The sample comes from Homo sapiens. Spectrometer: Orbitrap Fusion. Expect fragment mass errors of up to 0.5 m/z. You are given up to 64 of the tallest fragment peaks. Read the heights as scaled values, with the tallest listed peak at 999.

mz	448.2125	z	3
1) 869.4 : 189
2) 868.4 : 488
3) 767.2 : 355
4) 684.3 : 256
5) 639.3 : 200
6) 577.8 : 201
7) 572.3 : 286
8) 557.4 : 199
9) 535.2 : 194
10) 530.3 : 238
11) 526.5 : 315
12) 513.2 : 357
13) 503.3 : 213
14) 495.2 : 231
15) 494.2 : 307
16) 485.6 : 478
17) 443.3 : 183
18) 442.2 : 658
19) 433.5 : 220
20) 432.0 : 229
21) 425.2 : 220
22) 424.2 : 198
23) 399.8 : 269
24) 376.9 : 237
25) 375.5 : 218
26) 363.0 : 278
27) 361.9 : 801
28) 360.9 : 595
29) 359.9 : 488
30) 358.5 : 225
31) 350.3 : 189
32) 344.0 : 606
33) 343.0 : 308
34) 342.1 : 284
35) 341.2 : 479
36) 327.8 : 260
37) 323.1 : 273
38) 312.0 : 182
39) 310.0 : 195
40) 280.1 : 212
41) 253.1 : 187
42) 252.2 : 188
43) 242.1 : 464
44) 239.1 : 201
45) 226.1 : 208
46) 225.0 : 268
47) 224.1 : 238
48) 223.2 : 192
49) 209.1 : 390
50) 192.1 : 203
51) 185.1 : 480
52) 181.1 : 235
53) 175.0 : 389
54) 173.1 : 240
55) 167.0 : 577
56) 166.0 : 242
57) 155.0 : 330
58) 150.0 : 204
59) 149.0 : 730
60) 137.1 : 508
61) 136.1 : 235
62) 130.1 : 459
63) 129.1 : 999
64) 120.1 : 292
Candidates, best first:
1. MAAHTM[Oxidation]GNATVGR[Label:13C(6)15N(4)] | 95%
Modifications: oxidation on M6 and a heavy SILAC label on R13; Formula: C46[13C]6H89N15[15N]4O18S2; Error: -0.0 ppm; Taxon: Homo sapiens; Neutral mass: 1341.616 Da; Order not shown by the fragments: M1-A3, H4-M6, G7-N8
Assignments:
1) 869.4 : 189 "none"
2) 868.4 : 488 "none"
3) 767.2 : 355 "none"
4) 684.3 : 256 "y7"
5) 639.3 : 200 "none"
6) 577.8 : 201 "none"
7) 572.3 : 286 "none"
8) 557.4 : 199 "none"
9) 535.2 : 194 "y10²⁺"
10) 530.3 : 238 "none"
11) 526.5 : 315 "none"
12) 513.2 : 357 "y5"
13) 503.3 : 213 "none"
14) 495.2 : 231 "none"
15) 494.2 : 307 "b5-H2O"
16) 485.6 : 478 "none"
17) 443.3 : 183 "y4+i"
18) 442.2 : 658 "y4"
19) 433.5 : 220 "none"
20) 432.0 : 229 "none"
21) 425.2 : 220 "y4-NH3"
22) 424.2 : 198 "none"
23) 399.8 : 269 "none"
24) 376.9 : 237 "none"
25) 375.5 : 218 "none"
26) 363.0 : 278 "none"
27) 361.9 : 801 "none"
28) 360.9 : 595 "none"
29) 359.9 : 488 "none"
30) 358.5 : 225 "none"
31) 350.3 : 189 "none"
32) 344.0 : 606 "none"
33) 343.0 : 308 "y7²⁺"
34) 342.1 : 284 "none"
35) 341.2 : 479 "y3"
36) 327.8 : 260 "none"
37) 323.1 : 273 "none"
38) 312.0 : 182 "none"
39) 310.0 : 195 "none"
40) 280.1 : 212 "none"
41) 253.1 : 187 "none"
42) 252.2 : 188 "none"
43) 242.1 : 464 "y2"
44) 239.1 : 201 "none"
45) 226.1 : 208 "none"
46) 225.0 : 268 "none"
47) 224.1 : 238 "y2-H2O"
48) 223.2 : 192 "none"
49) 209.1 : 390 "none"
50) 192.1 : 203 "none"
51) 185.1 : 480 "y1"
52) 181.1 : 235 "none"
53) 175.0 : 389 "a2"
54) 173.1 : 240 "none"
55) 167.0 : 577 "none"
56) 166.0 : 242 "none"
57) 155.0 : 330 "none"
58) 150.0 : 204 "none"
59) 149.0 : 730 "none"
60) 137.1 : 508 "none"
61) 136.1 : 235 "none"
62) 130.1 : 459 "none"
63) 129.1 : 999 "none"
64) 120.1 : 292 "none"